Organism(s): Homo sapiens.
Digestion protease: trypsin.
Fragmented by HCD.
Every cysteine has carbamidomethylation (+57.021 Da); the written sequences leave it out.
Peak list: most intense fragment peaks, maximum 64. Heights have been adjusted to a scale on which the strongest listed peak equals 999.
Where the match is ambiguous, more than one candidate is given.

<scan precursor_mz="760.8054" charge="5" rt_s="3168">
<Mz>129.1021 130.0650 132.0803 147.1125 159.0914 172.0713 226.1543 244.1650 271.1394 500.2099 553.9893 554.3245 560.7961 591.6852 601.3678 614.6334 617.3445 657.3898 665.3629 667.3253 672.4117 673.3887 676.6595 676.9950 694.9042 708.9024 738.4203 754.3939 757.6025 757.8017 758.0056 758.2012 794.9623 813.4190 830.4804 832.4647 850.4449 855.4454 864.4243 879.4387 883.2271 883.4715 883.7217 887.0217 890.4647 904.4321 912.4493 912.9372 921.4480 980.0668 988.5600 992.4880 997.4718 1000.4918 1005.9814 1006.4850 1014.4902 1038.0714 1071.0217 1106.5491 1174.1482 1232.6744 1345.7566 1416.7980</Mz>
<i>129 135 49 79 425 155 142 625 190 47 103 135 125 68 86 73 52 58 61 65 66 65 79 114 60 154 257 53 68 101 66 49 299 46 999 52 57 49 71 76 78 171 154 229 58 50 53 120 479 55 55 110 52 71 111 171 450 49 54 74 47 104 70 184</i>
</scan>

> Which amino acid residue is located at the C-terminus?
Lysine (K).

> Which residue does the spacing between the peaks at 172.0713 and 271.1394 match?
That is a gap of 99.0681, so it matches valine (V) (residue mass 99.0684).

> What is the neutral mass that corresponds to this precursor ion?
Computed: 3798.991 Da. Method: (m/z − 1.00728) × 5.

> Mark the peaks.
y1 at 147.1125 | y2 at 244.1650 | y5 at 601.3678 | y6 at 672.4117 | y12^2+ at 738.4203 | y13^2+ at 794.9623 | y14^2+ at 830.4804 | y14^3+ at 553.9893 | y15^2+ at 887.0217 | y15^3+ at 591.6852 | y16^2+ at 980.0668 | y20^2+ at 1174.1482 | b2 at 172.0713 | b3 at 271.1394 | b5 at 500.2099 | b9 at 992.4880 | b10^2+ at 560.7961 | b14^2+ at 813.4190 | b16^2+ at 921.4480 | b16^3+ at 614.6334 | b17^2+ at 1014.4902 | b17^3+ at 676.6595 | b18^2+ at 1071.0217 | b19^2+ at 1106.5491 | y1-H2O at 129.1021 | y2-H2O at 226.1543 | b16-H2O^2+ at 912.4493 | b16-NH3^2+ at 912.9372 | b17-NH3^2+ at 1005.9814 | Imm-W at 159.0914 | y14^3+ isotope at 554.3245 | b17^3+ isotope at 676.9950 | b17-NH3^2+ isotope at 1006.4850

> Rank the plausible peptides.
NGVNDIKNHKWFATTDWIAIYQRKVEAPFIPK
Confidence in the match: 99%
Next best: none found

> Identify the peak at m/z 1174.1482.
The peak at m/z 1174.1482 is assigned to y20^2+, which represents the last 20 residues (ATTDWIAIYQRKVEAPFIPK), charge 2+.

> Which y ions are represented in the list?
y1, y2, y5, y6, y12, y13, y14, y15, y16 and y20.

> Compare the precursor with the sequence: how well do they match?
Since the calculated m/z is 760.8072, the error works out to -2.4 ppm.